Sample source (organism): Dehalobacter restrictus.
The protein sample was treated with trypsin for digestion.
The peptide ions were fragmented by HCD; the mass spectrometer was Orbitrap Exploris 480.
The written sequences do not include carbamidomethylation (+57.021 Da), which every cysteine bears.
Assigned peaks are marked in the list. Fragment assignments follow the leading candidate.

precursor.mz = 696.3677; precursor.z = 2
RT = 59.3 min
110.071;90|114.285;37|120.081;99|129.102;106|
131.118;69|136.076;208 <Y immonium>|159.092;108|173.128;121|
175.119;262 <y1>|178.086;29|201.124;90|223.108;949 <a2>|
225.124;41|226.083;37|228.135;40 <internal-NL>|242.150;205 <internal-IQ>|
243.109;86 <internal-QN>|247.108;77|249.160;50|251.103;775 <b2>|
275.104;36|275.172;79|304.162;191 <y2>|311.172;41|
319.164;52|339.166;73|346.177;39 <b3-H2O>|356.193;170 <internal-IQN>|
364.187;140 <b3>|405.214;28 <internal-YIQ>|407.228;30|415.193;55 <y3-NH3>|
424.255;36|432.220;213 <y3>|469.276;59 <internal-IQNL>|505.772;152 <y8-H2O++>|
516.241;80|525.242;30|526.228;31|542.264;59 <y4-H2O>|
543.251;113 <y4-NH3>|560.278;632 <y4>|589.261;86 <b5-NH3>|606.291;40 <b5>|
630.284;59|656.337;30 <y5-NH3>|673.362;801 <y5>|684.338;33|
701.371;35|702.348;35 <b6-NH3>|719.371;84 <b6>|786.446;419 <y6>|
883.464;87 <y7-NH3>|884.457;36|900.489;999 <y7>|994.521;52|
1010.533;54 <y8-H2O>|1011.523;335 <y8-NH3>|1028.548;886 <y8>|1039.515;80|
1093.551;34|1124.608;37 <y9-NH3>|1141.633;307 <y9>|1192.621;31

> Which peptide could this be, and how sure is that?
SYIQNLIQQER
Estimated confidence: 99%

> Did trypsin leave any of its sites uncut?
There are none.

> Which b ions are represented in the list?
b2, b3, b5 and b6.

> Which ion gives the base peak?
Ion: y7. m/z: 900.489. Corresponds to the last 7 residues (NLIQQER), charge 1+.

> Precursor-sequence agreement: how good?
The calculated m/z equals 696.3675; accordingly, the error equals +0.3 ppm.